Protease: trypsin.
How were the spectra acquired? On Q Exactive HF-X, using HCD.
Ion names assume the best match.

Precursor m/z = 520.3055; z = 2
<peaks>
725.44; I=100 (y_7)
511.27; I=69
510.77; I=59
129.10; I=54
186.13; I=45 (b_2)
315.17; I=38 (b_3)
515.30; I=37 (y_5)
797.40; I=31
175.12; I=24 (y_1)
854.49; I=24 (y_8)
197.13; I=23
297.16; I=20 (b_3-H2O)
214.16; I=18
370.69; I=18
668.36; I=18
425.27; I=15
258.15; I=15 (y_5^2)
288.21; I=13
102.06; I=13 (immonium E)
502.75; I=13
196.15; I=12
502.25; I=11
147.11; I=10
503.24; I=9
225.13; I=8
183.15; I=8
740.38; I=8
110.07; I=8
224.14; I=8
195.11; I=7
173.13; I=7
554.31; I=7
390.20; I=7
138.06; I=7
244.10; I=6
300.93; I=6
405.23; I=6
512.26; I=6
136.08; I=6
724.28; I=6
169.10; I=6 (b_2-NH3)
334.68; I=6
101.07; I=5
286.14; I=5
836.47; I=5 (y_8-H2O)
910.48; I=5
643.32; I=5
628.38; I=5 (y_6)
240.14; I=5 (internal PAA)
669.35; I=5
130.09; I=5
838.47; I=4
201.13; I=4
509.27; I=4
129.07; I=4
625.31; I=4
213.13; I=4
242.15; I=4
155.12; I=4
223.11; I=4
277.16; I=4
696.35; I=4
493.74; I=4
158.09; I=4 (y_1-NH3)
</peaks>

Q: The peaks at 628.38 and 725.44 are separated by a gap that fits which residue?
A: Delta = 97.06; match: proline (P) (residue mass 97.05).

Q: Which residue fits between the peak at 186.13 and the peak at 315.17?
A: The difference is 129.04, which corresponds to glutamate (E), residue mass 129.04.

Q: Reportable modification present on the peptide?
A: No, nothing to report.

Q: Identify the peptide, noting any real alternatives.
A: GKEPIPAATR (confidence 99%)
Likely also present: QLENEHLR (2+), giving 242.15 b_2; 288.21 y_2; 425.27 y_3; 554.31 y_4; 668.36 y_5; 797.40 y_6; 910.48 y_7